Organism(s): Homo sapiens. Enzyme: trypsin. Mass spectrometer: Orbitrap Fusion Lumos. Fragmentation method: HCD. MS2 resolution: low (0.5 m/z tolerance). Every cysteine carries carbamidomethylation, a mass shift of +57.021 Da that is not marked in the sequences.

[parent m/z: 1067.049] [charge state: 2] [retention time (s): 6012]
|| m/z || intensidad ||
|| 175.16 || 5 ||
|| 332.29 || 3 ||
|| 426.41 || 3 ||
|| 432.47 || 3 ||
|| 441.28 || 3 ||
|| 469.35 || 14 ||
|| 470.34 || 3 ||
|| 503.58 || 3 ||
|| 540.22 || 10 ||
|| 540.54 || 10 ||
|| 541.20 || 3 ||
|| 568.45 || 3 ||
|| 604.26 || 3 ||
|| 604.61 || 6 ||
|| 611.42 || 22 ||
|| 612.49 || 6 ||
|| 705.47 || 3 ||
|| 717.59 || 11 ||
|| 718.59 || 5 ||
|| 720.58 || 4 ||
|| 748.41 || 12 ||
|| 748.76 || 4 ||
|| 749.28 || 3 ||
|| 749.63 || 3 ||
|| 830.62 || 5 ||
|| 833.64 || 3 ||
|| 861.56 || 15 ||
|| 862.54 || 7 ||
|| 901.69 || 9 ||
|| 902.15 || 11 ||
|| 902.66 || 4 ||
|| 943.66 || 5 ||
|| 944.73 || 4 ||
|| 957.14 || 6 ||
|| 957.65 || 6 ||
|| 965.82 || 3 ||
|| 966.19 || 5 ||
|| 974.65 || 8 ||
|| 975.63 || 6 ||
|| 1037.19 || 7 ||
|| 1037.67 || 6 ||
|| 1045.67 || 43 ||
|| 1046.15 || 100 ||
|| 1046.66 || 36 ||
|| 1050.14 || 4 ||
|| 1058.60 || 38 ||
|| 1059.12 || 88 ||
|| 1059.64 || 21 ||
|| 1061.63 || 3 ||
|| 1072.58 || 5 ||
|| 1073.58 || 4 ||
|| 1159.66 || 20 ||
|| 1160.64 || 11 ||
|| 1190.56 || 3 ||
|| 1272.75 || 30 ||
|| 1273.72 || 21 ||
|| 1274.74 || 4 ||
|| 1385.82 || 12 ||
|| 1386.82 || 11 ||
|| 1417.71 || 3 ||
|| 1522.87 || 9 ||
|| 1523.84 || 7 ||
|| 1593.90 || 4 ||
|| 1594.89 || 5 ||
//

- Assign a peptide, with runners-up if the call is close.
  1) (carb)-CQHAAHIISELILTAQER | 90%

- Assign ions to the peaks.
  y1 at 175.16 | y3 at 432.47 | y4 at 503.58 | y5 at 604.61 | y6 at 717.59 | y7 at 830.62 | y8 at 943.66 | y9 at 1072.58 | y10 at 1159.66 | y11 at 1272.75 | y12 at 1385.82 | y13 at 1522.87 | y14 at 1593.90 | y16^2 at 901.69 | y17^2 at 965.82 | b2 at 332.29 | b3 at 469.35 | b4 at 540.54 | b5 at 611.42 | b6 at 748.41 | b7 at 861.56 | b8 at 974.65 | b9 at 1061.63 | b10 at 1190.56 | b8-NH3 at 957.65 | a3 at 441.28 | a6 at 720.58 | b3 M+1 at 470.34 | b5 M+1 at 612.49 | y6 M+1 at 718.59 | b7 M+1 at 862.54 | y8 M+1 at 944.73 | b8 M+1 at 975.63 | y10 M+1 at 1160.64 | y11 M+1 at 1273.72 | y12 M+1 at 1386.82 | y13 M+1 at 1523.84 | y14 M+1 at 1594.89

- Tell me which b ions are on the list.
  b2, b3, b4, b5, b6, b7, b8, b9 and b10.

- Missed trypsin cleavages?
  There are none.

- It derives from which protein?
  Far upstream element-binding protein 3 (FUBP3, Q96I24), residues 310 to 327.